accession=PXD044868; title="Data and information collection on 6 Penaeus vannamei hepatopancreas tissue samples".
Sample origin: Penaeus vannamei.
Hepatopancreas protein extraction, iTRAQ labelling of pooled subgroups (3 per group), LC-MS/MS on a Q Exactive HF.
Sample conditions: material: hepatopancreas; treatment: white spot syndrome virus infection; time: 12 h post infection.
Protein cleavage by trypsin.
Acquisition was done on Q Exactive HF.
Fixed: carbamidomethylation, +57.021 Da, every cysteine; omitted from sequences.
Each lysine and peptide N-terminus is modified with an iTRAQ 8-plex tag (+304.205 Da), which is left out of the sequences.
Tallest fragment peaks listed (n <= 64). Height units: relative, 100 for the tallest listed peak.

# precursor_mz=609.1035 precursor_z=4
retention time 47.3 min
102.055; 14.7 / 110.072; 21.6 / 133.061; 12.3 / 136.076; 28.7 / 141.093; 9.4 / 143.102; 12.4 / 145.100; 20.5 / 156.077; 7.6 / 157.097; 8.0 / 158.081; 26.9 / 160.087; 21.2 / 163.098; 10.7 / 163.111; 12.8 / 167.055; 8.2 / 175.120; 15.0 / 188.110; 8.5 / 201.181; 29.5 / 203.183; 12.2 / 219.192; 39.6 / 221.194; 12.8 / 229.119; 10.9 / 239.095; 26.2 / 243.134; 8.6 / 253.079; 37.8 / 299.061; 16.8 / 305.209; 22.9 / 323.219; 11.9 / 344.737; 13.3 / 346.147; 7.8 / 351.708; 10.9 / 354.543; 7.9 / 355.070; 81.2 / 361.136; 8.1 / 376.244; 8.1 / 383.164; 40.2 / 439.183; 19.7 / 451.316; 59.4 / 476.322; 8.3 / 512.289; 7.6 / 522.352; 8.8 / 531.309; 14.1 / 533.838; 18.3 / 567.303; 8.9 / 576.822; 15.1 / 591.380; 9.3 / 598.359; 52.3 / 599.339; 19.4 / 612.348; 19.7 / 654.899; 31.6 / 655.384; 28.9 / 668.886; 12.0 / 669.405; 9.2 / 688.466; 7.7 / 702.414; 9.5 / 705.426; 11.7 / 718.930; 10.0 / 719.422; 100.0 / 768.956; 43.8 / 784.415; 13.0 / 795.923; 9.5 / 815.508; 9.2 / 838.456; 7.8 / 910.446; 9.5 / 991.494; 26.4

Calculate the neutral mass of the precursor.
In daltons, 2432.385, from (m/z − 1.00728) × 4.

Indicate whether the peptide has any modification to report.
Yes. Modification(s): oxidation on M12.

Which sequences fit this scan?
TLKDELEVIEGM[Oxidation]K, 0.99

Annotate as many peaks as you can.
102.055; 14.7 [E immonium] / 110.072; 21.6 [unknown] / 133.061; 12.3 [unknown] / 136.076; 28.7 [unknown] / 141.093; 9.4 [unknown] / 143.102; 12.4 [unknown] / 145.100; 20.5 [unknown] / 156.077; 7.6 [unknown] / 157.097; 8.0 [unknown] / 158.081; 26.9 [unknown] / 160.087; 21.2 [unknown] / 163.098; 10.7 [unknown] / 163.111; 12.8 [unknown] / 167.055; 8.2 [unknown] / 175.120; 15.0 [unknown] / 188.110; 8.5 [unknown] / 201.181; 29.5 [unknown] / 203.183; 12.2 [unknown] / 219.192; 39.6 [unknown] / 221.194; 12.8 [unknown] / 229.119; 10.9 [unknown] / 239.095; 26.2 [unknown] / 243.134; 8.6 [unknown] / 253.079; 37.8 [unknown] / 299.061; 16.8 [unknown] / 305.209; 22.9 [unknown] / 323.219; 11.9 [unknown] / 344.737; 13.3 [unknown] / 346.147; 7.8 [unknown] / 351.708; 10.9 [unknown] / 354.543; 7.9 [unknown] / 355.070; 81.2 [unknown] / 361.136; 8.1 [unknown] / 376.244; 8.1 [unknown] / 383.164; 40.2 [unknown] / 439.183; 19.7 [unknown] / 451.316; 59.4 [y1] / 476.322; 8.3 [b3²⁺] / 512.289; 7.6 [unknown] / 522.352; 8.8 [unknown] / 531.309; 14.1 [unknown] / 533.838; 18.3 [b4²⁺] / 567.303; 8.9 [unknown] / 576.822; 15.1 [unknown] / 591.380; 9.3 [unknown] / 598.359; 52.3 [y2] / 599.339; 19.4 [unknown] / 612.348; 19.7 [unknown] / 654.899; 31.6 [b6²⁺] / 655.384; 28.9 [unknown] / 668.886; 12.0 [unknown] / 669.405; 9.2 [unknown] / 688.466; 7.7 [unknown] / 702.414; 9.5 [unknown] / 705.426; 11.7 [unknown] / 718.930; 10.0 [unknown] / 719.422; 100.0 [b7²⁺] / 768.956; 43.8 [b8²⁺] / 784.415; 13.0 [y4] / 795.923; 9.5 [unknown] / 815.508; 9.2 [unknown] / 838.456; 7.8 [unknown] / 910.446; 9.5 [unknown] / 991.494; 26.4 [unknown]

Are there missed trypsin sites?
Yes; the enzyme missed 1, after K3.